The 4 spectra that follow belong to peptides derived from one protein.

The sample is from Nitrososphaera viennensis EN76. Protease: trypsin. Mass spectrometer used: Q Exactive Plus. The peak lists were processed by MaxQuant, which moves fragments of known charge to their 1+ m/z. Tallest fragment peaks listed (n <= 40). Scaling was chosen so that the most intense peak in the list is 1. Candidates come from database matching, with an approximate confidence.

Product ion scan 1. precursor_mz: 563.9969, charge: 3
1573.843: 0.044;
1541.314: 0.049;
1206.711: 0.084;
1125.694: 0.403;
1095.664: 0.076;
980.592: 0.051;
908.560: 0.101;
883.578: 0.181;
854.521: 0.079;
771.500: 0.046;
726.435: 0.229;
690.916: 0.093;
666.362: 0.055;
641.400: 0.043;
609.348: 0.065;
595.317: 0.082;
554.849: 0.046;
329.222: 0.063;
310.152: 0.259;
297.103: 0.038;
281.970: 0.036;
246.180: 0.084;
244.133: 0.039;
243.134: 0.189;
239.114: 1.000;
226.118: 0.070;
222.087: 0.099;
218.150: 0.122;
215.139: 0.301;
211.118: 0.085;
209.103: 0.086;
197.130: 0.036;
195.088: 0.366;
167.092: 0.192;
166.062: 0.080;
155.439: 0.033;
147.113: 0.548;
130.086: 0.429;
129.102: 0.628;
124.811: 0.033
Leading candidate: THATAIQIGRPANIVK [99%]
Fragment annotation: 129.102 (y1-H2O); 130.086 (y1-NH3); 147.113 (y1); 209.103 (internal HA); 211.118 (a2); 239.114 (b2); 246.180 (y2); 310.152 (b3); 595.317 (b6); 609.348 (b12++); 641.400 (y6); 666.362 (b13++); 690.916 (y13++); 726.435 (y14++); 854.521 (y8); 1095.664 (y10)

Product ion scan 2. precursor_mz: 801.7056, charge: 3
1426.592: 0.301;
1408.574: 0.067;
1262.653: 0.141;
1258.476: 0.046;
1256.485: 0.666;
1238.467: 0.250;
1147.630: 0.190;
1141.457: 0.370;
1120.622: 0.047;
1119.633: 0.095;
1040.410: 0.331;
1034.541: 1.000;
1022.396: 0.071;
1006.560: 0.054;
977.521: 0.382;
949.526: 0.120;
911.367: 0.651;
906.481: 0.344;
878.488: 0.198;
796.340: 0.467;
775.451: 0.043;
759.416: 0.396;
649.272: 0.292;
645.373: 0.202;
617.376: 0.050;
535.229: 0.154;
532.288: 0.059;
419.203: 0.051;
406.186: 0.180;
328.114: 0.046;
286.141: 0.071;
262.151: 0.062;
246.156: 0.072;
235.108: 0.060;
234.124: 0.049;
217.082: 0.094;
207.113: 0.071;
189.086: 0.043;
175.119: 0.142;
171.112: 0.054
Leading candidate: FRDLINFAGIDTEDFNEC[Carbamidomethyl]AR [99%]
Fragment annotation: 171.112 (internal GI); 175.119 (y1); 189.086 (internal DT-CO); 217.082 (internal DT); 246.156 (y2); 286.141 (internal GID); 406.186 (y3); 419.203 (b3); 532.288 (b4); 535.229 (y4); 617.376 (a5); 645.373 (b5); 649.272 (y5); 759.416 (b6); 796.340 (y6); 878.488 (a7); 906.481 (b7); 911.367 (y7); 949.526 (a8); 977.521 (b8); 1022.396 (y8-H2O); 1034.541 (b9); 1040.410 (y8); 1119.633 (a10); 1141.457 (y9); 1147.630 (b10); 1238.467 (y10-H2O); 1256.485 (y10); 1262.653 (b11); 1408.574 (y12-H2O); 1426.592 (y12)

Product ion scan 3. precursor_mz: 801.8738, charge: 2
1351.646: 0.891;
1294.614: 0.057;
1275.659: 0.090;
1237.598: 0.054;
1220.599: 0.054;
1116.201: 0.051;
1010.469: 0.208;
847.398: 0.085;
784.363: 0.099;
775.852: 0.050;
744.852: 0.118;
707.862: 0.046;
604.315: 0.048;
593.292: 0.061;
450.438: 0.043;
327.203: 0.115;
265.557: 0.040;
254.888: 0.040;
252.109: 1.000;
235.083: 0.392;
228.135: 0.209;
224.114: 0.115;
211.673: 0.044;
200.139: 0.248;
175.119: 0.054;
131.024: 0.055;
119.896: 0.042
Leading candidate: NHGGNIYNESGVWR [99%]
Fragment annotation: 175.119 (y1); 200.139 (internal NI-CO); 224.114 (a2); 228.135 (internal NI); 235.083 (b2-NH3); 252.109 (b2); 604.315 (y5); 744.852 (y13++); 847.398 (y7); 1010.469 (y8); 1237.598 (y10); 1294.614 (y11); 1351.646 (y12)

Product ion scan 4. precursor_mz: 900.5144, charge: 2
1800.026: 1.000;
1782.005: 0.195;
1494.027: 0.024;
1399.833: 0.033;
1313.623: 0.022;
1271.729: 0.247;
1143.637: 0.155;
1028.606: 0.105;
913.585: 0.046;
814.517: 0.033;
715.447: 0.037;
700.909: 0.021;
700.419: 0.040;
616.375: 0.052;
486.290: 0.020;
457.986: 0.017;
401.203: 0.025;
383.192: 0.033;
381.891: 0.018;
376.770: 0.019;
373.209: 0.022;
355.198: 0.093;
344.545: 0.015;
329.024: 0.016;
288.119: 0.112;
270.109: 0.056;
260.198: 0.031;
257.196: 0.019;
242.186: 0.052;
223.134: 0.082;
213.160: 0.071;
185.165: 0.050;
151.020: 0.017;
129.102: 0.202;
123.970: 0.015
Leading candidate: EGTIKKDDVVVGILTGR [99%]
Fragment annotation: 270.109 (b3-H2O); 288.119 (b3); 373.209 (a4); 383.192 (b4-H2O); 401.203 (b4); 616.375 (y6); 700.419 (y13++); 715.447 (y7); 814.517 (y8); 913.585 (y9); 1028.606 (y10); 1143.637 (y11); 1271.729 (y12); 1399.833 (y13); 1800.026 (p)

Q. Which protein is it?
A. Threonine synthase (thrC1, A0A060HD60).

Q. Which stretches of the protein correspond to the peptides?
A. NHGGNIYNESGVWR (58-71), FRDLINFAGIDTEDFNECAR (72-91), THATAIQIGRPANIVK (343-358), EGTIKKDDVVVGILTGR (409-425).

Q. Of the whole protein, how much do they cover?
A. The covered part amounts to 67 of 450 residues (15%).